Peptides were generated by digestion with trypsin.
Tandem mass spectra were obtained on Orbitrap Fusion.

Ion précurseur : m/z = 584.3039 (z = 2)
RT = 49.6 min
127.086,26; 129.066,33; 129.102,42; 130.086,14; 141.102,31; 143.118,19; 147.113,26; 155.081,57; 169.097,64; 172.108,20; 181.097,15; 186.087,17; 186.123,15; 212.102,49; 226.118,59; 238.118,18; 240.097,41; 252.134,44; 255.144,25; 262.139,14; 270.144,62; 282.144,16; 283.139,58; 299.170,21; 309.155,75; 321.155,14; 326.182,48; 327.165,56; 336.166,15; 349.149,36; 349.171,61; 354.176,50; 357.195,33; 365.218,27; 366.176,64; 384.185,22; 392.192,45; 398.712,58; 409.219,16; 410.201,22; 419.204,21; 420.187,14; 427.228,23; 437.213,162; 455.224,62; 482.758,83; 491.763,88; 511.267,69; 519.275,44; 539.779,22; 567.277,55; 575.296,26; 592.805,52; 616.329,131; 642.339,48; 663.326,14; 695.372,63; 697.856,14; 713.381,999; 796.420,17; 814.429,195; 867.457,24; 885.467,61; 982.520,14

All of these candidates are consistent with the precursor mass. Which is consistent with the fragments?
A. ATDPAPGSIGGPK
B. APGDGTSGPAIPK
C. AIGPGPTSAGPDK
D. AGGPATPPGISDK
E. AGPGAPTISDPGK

D, AGGPATPPGISDK.

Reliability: almost certain
Fragment annotation:
m/z 127.09: internal GP-CO
m/z 129.07: b2+
m/z 129.10: y1-H2O+
m/z 130.09: y1-NH3+
m/z 141.10: internal PA-CO
m/z 147.11: y1+
m/z 155.08: internal GP
m/z 169.10: internal PA
m/z 186.09: b3+
m/z 212.10: internal GGP
m/z 226.12: internal GPA
m/z 252.13: internal PPG
m/z 255.14: a4+
m/z 262.14: y2+
m/z 270.14: internal PAT
m/z 283.14: b4+
m/z 326.18: a5+
m/z 327.17: internal GPAT
m/z 336.17: b5-H2O+
m/z 349.17: y3+
m/z 354.18: b5+
m/z 357.20: y7++
m/z 365.22: internal PPGI
m/z 398.71: y8-H2O++
m/z 427.23: a6+
m/z 437.21: b6-H2O+
m/z 455.22: b6+
m/z 482.76: y10-H2O++
m/z 491.76: y10++
m/z 511.27: y11-H2O++
m/z 519.28: y5+
m/z 539.78: y12-H2O++
m/z 567.28: internal PPGISD
m/z 575.30: p-H2O++
m/z 616.33: y6+
m/z 695.37: y7-H2O+
m/z 713.38: y7+
m/z 796.42: y8-H2O+
m/z 814.43: y8+
m/z 867.46: y9-H2O+
m/z 885.47: y9+
m/z 982.52: y10+